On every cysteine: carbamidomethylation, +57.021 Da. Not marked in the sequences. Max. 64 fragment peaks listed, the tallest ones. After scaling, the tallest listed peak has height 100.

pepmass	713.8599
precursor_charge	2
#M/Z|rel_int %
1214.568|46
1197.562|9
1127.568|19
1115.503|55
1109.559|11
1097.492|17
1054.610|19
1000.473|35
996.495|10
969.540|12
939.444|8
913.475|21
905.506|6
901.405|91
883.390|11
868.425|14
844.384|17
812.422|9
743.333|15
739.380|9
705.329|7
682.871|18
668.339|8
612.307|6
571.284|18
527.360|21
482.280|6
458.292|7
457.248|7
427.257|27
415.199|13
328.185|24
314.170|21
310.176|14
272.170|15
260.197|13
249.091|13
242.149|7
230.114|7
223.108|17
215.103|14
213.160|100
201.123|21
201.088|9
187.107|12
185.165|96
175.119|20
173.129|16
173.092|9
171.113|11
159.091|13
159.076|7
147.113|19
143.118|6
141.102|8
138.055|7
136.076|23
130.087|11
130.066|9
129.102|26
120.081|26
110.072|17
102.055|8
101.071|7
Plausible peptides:
* VLVDVGTGDNFYK (prob. 90%)
Chemical formula: C65H99N15O21
Theoretical neutral mass: 1425.7140 Da
Mass error: -6.1 ppm
Intensity explained: 61%
Backbone bonds with an ion: 10 of 12
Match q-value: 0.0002
Protein: S-formylglutathione hydrolase (SMACR_02251, A0A8S8ZJR2)
Organism: Sordaria macrospora
Order taken from the database: V1-L2, G8-D9
Matched peaks: [(147.113, "y1"), (310.176, "y2"), (457.248, "y3"), (571.284, "y4"), (743.333, "y6"), (844.384, "y7"), (901.405, "y8"), (1000.473, "y9"), (1115.503, "y10"), (1214.568, "y11"), (213.160, "b2"), (427.257, "b4"), (129.102, "y1-H2O"), (130.087, "y1-NH3"), (883.390, "y8-H2O"), (1097.492, "y10-H2O"), (185.165, "a2"), (159.076, "internal GT"), (187.107, "internal VD-CO"), (215.103, "internal VD"), (314.170, "internal VDV"), (328.185, "internal LVD"), (120.081, "Imm-F"), (136.076, "Imm-Y")]

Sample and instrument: Sample: Sordaria macrospora. The sample: material: mycelium; medium: biomalt maize medium (BMM), liquid; time: 3 days growth; extract: anti-TagRFP-T pulldown, in-gel tryptic digest. Enzyme: trypsin. What were the spectra measured on? Q Exactive HF. Fragment m/z values are singly charged equivalents where a charge could be assigned, and as recorded otherwise.